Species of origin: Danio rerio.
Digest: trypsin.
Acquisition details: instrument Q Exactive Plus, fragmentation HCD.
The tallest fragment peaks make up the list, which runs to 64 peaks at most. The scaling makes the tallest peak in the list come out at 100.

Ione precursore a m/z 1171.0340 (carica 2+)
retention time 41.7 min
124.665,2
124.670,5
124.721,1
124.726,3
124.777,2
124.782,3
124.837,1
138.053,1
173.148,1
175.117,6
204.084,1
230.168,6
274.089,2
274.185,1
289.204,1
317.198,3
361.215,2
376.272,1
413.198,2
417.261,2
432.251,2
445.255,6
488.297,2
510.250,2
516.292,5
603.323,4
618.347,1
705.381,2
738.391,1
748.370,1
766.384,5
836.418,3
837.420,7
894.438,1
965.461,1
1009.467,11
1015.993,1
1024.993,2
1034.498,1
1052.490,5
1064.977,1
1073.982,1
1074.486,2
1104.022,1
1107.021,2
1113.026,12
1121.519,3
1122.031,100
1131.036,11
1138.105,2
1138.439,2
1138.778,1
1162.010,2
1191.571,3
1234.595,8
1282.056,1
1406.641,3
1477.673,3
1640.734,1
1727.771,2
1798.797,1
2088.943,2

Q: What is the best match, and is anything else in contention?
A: (+229.16)-SQASYAGDLS(+79.97)SEMSSVASVR
ID confidence: strong, 95%
Next best: nothing close

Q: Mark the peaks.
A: {"175.117": "y1", "230.168": "cleaved tag", "274.185": "y2", "289.204": "a1", "317.198": "b1", "361.215": "y3", "417.261": "a2", "432.251": "y4", "445.255": "b2", "488.297": "a3", "516.292": "b3", "603.323": "b4", "618.347": "y6", "705.381": "y7", "738.391": "a5", "748.370": "b5-H2O", "766.384": "b5", "836.418": "y8", "837.420": "b6", "894.438": "b7", "965.461": "y9", "1009.467": "b8", "1052.490": "y10", "1121.519": "y11-H3PO4", "1122.031": "precursor-H3PO4++", "1162.010": "precursor-H2O++", "1191.571": "b10-H3PO4", "1234.595": "y12-H3PO4", "1406.641": "y14-H3PO4", "1477.673": "y15-H3PO4", "1640.734": "y16-H3PO4", "1727.771": "y17-H3PO4", "1798.797": "y18-H3PO4"}

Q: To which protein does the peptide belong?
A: Vitellogenin 1 (vtg1, Q1LWN2), residues 942 to 961 (not unique: other genes encoding it, 1).

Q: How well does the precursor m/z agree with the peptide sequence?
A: The deviation from the calculated m/z of 1171.0327 is +1.1 ppm.

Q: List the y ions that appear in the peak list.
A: y1, y2, y3, y4, y6, y7, y8, y9 and y10.

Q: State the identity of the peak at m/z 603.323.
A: The signal at m/z 603.323 corresponds to b4, namely the first 4 residues (SQAS), charge 1+.